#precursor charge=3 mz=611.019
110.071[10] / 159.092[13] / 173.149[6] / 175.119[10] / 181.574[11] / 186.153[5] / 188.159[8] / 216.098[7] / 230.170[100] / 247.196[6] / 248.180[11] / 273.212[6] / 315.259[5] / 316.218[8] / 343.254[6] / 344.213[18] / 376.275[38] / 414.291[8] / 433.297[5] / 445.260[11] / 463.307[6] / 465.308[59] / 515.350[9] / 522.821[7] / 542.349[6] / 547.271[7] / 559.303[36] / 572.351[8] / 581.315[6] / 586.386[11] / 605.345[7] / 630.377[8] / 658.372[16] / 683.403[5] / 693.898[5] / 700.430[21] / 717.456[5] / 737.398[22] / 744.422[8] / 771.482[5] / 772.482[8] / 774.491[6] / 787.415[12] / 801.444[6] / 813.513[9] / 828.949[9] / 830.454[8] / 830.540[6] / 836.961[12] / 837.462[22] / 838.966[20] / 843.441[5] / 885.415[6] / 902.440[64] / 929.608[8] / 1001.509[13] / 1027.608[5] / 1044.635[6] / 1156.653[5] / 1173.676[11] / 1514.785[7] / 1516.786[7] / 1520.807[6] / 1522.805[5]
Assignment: [TMT6plex]-NTNVEDVLNARK[TMT6plex]
Match confidence: 0.99
Alternative assignments: none
PTMs: a TMT 6/10/11-plex tag on the N-terminus and a TMT 6/10/11-plex tag on K12
Formula: C72[13C]8H137N21[15N]2O25
Monoisotopic mass: 1830.0365 Da
Share of listed intensity explained: 64%
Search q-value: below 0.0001
Source protein: Coiled-coil domain-containing protein 43 (Ccdc43, Q9CR29)
Location: 165-176
Fragment annotation:
216.098	internal TN
230.170	intact tag
316.218	a1
344.213	b1
376.275	y1
445.260	b2
465.308	y6++
515.350	y2-NH3
522.821	y7++
559.303	b3
586.386	y3-NH3
605.345	p-NH3+++
630.377	a4
658.372	b4
693.898	y10++
700.430	y4-NH3
717.456	y4
744.422	y11++
787.415	b5
813.513	y5-NH3
830.540	y5
885.415	b6-NH3
902.440	b6
929.608	y6
1001.509	b7
1027.608	y7-NH3
1044.635	y7
1156.653	y8-NH3
1173.676	y8

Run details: The sample was prepared from Mus musculus. Sample details: strain: C57BL/6J background; material: hippocampus; time: postnatal day 20; extract: total proteome (phospho-enrichment flow-through), high-pH reversed-phase fraction; tmt mix: 5 control and 5 Ndr1/2 double knockout hippocampi; fraction: high-pH fraction 4. The protease here was trypsin. Instrument: Orbitrap Eclipse; fragmentation: HCD.